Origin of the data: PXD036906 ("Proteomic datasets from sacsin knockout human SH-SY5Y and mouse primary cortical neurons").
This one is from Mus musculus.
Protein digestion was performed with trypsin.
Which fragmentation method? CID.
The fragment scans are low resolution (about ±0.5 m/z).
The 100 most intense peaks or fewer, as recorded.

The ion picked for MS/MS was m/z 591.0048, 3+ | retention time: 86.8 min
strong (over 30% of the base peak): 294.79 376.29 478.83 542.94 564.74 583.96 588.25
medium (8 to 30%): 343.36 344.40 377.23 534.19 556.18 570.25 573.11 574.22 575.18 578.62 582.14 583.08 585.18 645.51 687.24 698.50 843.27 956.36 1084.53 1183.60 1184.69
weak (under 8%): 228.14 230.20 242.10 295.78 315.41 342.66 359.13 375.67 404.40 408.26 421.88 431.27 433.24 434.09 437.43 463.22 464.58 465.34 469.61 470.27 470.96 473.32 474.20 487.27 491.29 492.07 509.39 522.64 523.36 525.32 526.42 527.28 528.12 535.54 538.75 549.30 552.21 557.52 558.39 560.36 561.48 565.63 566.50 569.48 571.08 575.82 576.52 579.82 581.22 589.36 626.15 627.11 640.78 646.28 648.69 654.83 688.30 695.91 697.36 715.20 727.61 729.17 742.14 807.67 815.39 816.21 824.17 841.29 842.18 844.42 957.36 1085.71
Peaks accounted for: 376.29 -> y1; 542.94 -> b8^2; 478.83 -> b7^2; 294.79 -> y3^2; 588.25 -> y3; 344.40 -> y4^2; 377.23 -> y1 13C; 534.19 -> b8-H2O^2 or b8-NH3^2; 1183.60 -> b9; 843.27 -> b6; 1084.53 -> b8; 698.50 -> b11^2; 343.36 -> b1; 687.24 -> y4; 956.36 -> b7; 1184.69 -> b9 13C; 570.25 -> y3-H2O or y8-H2O^2; 844.42 -> b6 13C; 1085.71 -> b8 13C; 491.29 -> y2; 473.32 -> y2-H2O; 688.30 -> y4 13C; 589.36 -> y3 13C; 957.36 -> b7 13C; 815.39 -> y5
Possible peptides:
  (tmt)-LPSSDNLQVPDK(tmt), 99%
Modifications: a TMT 6/10/11-plex tag on the N-terminus and a TMT 6/10/11-plex tag on K12
Molecular formula: C72[13C]8H133N17[15N]2O25
Intensity explained: 58%
Bonds covered: 7 of 11
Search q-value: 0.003
Source protein: Muscarinic acetylcholine receptor M3 (Chrm3, Q9ERZ3)
Protein positions: 382-393
Measured neutral mass: 1769.993 Da